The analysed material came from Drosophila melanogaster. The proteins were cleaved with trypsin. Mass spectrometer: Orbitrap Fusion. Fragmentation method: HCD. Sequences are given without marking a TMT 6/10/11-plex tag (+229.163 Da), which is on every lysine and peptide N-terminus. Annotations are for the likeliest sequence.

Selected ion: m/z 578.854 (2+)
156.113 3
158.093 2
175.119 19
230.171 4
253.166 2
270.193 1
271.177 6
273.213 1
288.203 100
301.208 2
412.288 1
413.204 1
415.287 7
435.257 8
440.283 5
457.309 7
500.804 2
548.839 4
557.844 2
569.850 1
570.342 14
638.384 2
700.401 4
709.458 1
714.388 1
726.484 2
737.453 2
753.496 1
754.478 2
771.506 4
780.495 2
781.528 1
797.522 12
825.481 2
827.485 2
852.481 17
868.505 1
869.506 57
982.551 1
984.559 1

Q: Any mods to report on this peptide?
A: No reportable modification.

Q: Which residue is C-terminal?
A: Arginine, i.e. R.

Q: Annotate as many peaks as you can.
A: 288.203 -> y2, 869.506 -> b6, 175.119 -> y1, 852.481 -> b6-17, 570.342 -> prec-17^2, 435.257 -> b6^2, 457.309 -> b2, 271.177 -> y2-17, 440.283 -> b2-17, 230.171 -> intact tag, 700.401 -> y6, 726.484 -> a5, 158.093 -> y1-17, 638.384 -> b4-17, 301.208 -> b1, 754.478 -> b5, 737.453 -> b5-17, 569.850 -> prec-18^2, 413.204 -> PTVD internal, 270.193 -> y2-18, 273.213 -> a1

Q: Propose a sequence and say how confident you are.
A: ARPTVDIR
ID confidence: 98%

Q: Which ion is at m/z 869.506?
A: m/z 869.506 = b6; the first 6 residues (ARPTVD), charge 1+.

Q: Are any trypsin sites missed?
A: There are none.

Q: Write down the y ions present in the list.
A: y1, y2 and y6.